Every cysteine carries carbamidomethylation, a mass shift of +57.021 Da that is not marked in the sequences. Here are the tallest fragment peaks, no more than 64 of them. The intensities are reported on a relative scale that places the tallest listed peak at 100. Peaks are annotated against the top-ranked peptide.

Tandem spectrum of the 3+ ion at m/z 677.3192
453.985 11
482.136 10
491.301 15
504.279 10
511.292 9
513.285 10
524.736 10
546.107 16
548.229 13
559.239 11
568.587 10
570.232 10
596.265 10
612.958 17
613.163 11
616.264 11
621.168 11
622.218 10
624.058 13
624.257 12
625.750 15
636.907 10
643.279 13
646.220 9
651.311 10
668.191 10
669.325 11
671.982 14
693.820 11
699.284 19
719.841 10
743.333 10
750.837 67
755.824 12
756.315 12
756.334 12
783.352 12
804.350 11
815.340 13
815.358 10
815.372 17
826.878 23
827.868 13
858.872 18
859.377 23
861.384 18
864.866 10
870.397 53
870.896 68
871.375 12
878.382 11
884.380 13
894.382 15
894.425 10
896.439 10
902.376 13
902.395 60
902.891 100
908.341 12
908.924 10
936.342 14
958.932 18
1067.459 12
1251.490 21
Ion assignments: 896.439 = y7 | 693.820 = y11^2+ | 750.837 = y13^2+ +GG | 815.372 = y14^2+ +E | 858.872 = y15^2+ +S | 902.395 = y16^2+ +S | 958.932 = y17^2+ +L | 651.311 = y5-NH3 | 826.878 = y15-CH4SO^2+ | 870.397 = y16-CH4SO^2+ | 616.264 = b12-H2O^2+ | 859.377 = y15^2+ M+1 | 870.896 = y16-CH4SO^2+ M+1 | 902.891 = y16^2+ M+1
Proposed peptide: LLSSEGGSHEHDINFLM(ox)K
Certainty: probable
Alternatives: nothing close
Theoretical neutral mass: 2028.9575 Da; Explained intensity: 45%; Peptide ends: one end was not made by the enzyme; Stretches of unproven order: S8-H11, D12-K18

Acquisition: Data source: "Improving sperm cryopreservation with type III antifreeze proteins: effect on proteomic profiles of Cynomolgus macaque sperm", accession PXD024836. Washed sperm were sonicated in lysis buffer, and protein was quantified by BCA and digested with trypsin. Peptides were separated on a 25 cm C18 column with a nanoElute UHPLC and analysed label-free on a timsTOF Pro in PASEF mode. Experimental condition: organism: Macaca fascicularis; material: sperm. The digesting enzyme was trypsin. Data acquired on timsTOF Pro.